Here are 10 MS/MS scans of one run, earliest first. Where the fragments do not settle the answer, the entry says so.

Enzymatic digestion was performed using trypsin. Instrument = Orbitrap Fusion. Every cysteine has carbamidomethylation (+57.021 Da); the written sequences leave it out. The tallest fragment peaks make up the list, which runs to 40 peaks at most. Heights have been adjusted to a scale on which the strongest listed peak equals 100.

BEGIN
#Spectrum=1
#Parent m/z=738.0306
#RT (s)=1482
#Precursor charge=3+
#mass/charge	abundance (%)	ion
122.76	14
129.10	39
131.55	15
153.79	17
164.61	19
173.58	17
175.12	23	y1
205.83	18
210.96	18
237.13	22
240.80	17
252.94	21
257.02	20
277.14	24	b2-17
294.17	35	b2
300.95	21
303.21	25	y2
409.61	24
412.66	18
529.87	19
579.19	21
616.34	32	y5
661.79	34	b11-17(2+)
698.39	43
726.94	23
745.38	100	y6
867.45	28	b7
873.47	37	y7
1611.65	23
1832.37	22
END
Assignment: HRPITFDNDNEKESPEKR - very likely
Calculated mass: 2211.0669 Da
Error: +1.4 ppm
Intensity explained: 43%

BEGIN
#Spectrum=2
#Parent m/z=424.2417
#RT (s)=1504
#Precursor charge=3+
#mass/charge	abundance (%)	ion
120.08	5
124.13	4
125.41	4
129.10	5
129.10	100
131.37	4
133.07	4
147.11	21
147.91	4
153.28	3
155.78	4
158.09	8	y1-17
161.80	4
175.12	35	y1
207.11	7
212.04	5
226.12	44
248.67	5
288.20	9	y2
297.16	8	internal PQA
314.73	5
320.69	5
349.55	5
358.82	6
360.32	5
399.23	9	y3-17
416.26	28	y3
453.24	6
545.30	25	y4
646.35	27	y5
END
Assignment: VKPQATTEQLR - very likely
Calculated mass: 1269.7041 Da
Error: -0.7 ppm
Intensity explained: 37%

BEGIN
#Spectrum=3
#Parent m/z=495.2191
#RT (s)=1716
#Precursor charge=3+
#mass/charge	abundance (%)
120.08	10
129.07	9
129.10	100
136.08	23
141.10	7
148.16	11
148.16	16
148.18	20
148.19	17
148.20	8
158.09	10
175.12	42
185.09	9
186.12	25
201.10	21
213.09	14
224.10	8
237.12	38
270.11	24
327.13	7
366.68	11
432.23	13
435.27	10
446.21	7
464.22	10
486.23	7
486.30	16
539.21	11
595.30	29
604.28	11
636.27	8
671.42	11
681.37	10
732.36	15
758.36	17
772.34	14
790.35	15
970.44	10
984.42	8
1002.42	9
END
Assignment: not identified

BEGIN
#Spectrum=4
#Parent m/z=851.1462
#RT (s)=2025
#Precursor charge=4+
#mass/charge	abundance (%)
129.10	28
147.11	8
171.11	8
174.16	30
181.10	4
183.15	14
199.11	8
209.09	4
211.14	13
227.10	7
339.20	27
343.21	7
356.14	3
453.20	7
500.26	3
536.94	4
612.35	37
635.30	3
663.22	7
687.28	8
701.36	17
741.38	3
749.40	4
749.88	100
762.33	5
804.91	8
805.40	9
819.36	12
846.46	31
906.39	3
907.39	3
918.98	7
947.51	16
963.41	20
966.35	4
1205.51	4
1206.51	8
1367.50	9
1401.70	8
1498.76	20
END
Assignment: unidentified

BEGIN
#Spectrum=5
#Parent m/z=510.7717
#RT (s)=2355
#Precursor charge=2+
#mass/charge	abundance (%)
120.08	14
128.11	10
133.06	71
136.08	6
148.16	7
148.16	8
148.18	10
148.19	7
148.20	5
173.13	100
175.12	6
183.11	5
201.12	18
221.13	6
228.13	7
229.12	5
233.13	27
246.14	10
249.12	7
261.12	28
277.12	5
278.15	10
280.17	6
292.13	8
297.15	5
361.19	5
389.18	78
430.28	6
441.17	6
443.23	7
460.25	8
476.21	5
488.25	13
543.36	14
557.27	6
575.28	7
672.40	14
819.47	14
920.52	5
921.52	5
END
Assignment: unidentified

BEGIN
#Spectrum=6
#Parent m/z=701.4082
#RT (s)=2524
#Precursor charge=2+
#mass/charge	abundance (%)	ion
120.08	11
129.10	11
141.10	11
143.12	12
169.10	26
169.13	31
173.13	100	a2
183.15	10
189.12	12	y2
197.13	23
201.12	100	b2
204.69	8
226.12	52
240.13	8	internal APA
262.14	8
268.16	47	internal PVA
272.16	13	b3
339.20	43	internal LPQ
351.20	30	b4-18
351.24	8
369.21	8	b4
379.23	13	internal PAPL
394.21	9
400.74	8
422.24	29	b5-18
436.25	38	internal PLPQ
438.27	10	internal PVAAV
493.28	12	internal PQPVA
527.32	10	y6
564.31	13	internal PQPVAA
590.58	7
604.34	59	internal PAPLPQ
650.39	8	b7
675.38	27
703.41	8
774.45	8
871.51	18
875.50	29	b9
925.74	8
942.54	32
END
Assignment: SLAPAPLPQPVAAVA - very likely
Calculated mass: 1400.8028 Da
Error: -0.6 ppm
Intensity explained: 63%

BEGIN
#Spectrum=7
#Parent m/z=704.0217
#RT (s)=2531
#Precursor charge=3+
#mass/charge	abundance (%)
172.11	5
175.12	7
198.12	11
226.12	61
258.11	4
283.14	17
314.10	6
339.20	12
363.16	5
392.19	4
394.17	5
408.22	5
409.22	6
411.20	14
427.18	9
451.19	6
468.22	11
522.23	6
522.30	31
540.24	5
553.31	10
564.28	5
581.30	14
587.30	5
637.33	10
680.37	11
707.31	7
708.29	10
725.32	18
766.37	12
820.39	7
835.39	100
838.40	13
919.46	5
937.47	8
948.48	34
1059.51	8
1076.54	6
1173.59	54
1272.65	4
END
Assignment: no peptide assigned

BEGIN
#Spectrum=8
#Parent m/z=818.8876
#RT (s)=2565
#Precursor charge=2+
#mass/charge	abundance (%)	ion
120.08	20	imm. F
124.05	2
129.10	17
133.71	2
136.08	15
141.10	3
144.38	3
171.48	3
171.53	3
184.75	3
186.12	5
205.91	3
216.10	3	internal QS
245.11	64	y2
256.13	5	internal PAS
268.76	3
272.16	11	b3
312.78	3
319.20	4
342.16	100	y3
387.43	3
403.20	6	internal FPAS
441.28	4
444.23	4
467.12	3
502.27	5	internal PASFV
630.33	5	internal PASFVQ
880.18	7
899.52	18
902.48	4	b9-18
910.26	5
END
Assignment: TGLFPASFVQSCPPE - toss-up

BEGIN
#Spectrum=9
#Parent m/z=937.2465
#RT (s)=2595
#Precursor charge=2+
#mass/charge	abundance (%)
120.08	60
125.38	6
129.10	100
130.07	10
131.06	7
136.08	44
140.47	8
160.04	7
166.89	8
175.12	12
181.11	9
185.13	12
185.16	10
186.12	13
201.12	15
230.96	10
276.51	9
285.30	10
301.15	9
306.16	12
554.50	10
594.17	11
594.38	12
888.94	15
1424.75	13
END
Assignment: no peptide assigned

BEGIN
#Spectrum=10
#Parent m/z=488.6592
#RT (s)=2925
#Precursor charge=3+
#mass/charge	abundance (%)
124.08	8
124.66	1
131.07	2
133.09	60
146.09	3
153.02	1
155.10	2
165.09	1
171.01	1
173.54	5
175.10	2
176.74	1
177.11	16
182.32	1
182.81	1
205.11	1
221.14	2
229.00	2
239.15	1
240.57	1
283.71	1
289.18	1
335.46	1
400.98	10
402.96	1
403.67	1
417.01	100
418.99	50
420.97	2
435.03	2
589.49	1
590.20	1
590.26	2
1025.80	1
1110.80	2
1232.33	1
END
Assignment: not identified